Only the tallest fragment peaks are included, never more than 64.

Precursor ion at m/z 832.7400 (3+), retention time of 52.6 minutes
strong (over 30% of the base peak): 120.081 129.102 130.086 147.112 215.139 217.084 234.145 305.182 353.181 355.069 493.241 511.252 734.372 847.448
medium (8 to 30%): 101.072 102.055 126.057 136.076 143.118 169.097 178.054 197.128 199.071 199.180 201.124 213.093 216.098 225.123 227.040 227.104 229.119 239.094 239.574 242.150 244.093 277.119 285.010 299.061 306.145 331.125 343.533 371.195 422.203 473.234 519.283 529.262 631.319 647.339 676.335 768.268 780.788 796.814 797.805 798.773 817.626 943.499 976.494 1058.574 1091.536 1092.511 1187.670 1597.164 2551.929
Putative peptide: EIQSAFVSVLSEN[Deamidated]DELSQDVASK (confidence 75%); EIQSAFVSVLSENDELSQDVASK isolated at M+1 (confidence 20%)
Observed mass: 2495.198 Da
Fragment assignments (first sequence): 101.072 (immonium Q) | 102.055 (a1) | 120.081 (immonium F) | 129.102 (y1-18) | 130.086 (y1-17) | 147.112 (y1) | 199.071 (int SE-18) | 201.124 (int LS) | 215.139 (a2) | 216.098 (int QS) | 217.084 (int SE) | 225.123 (b2-18) | 234.145 (y2) | 242.150 (int IQ) | 244.093 (int QD) | 305.182 (y3) | 306.145 (int SAF) | 331.125 (int SQD) | 353.181 (b3-18) | 371.195 (b3) | 511.252 (b5-18) | 519.283 (y5) | 529.262 (b5) | 647.339 (y6) | 676.335 (b6) | 734.372 (y7) | 847.448 (y8) | 943.499 (b9-18) | 976.494 (y9) | 1091.536 (y10)

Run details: Species sampled: Homo sapiens. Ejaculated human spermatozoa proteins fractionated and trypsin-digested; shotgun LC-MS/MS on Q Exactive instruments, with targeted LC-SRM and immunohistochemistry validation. Sample conditions: material: ejaculated spermatozoa. Protease used: trypsin. Fragmented using HCD.